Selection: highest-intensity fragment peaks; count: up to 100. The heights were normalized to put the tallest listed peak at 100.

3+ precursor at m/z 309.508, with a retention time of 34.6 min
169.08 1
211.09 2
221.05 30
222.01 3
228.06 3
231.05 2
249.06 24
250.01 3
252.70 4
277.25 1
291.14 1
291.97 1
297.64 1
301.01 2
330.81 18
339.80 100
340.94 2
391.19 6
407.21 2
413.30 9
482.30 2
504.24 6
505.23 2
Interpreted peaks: y6^2 = 339.80 | y7^2 +F = 413.30 | b2 +TF = 249.06 | y6-H2O^2 = 330.81 | a2 or y6-H2O^3 = 221.05
What it could be:
#1 TFPVHTPK (near certain, 99%)
Bond coverage: 2 of 7
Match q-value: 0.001
From protein: Large ribosomal subunit protein bL19 (rplS, A0A7W0BXH4)
Residues: 74-81
Taxon: Thermaerobacillus caldiproteolyticus
Measured neutral mass: 925.502 Da
Stretches of unproven order: P3-K8

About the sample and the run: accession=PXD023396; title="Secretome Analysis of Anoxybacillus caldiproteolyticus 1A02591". The sample originates from Thermaerobacillus caldiproteolyticus. The sample: strain: 1A02591; material: culture supernatant (secretome); medium: casein medium (0.3% casein, 0.2% yeast extract, artificial seawater, pH 7.5); time: 12 h growth at 55°C; extract: TCA/acetone precipitated proteins, trypsin digest; genome: JAEILW000000000. The proteins had been digested by trypsin. Instrument: LTQ Orbitrap Elite, CID. Fragment m/z values are accurate only to about 0.5.